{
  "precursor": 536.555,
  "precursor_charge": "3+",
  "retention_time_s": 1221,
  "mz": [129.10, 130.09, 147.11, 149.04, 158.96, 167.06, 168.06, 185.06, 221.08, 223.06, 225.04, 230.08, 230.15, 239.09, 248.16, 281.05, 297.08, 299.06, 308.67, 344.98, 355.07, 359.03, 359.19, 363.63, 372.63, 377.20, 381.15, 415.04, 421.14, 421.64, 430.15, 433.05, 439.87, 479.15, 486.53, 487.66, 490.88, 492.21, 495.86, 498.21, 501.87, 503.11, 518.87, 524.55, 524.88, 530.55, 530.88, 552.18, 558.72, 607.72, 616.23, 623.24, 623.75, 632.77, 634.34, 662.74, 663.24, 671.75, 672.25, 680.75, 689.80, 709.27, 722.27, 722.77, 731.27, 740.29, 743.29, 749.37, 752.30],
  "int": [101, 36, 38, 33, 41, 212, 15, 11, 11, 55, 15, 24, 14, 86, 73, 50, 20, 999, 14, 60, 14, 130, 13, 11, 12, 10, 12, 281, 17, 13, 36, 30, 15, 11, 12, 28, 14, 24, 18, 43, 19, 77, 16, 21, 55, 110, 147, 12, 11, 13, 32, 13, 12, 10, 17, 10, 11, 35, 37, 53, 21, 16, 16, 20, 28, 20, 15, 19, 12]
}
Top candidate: DNNYAKDDEKETK, carrying a calcium ion in place of two protons (+37.947 Da) at an undetermined site
Posterior probability: 0.90
Fragment assignments:
- 129.10: y1-H2O
- 130.09: y1-NH3
- 147.11: y1
- 230.08: b2
- 230.15: y2-H2O
- 248.16: y2
- 308.67: y5-H2O^2
- 359.19: y3-H2O
- 377.20: y3
- 421.14: b7-H2O^2
- 421.64: b7-NH3^2
- 430.15: b7^2
- 479.15: b8-NH3^2
- 487.66: b8^2
- 498.21: y12^3
- 530.55: parent-H2O^3
- 530.88: parent-NH3^3
- 552.18: b9^2
- 607.72: b10-NH3^2
- 616.23: b10^2
- 632.77: y10^2
- 634.34: y5
- 671.75: b11-H2O^2
- 672.25: b11-H2O^2 iso1
- 680.75: b11^2
- 689.80: y11^2
- 722.27: b12-H2O^2
- 722.77: b12-H2O^2 iso1
- 731.27: b12^2
- 749.37: y6

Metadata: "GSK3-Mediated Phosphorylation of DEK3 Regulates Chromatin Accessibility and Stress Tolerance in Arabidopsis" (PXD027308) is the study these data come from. The sample originates from Arabidopsis thaliana. enzyme=trypsin. Fragmentation: HCD; instrument: Q Exactive.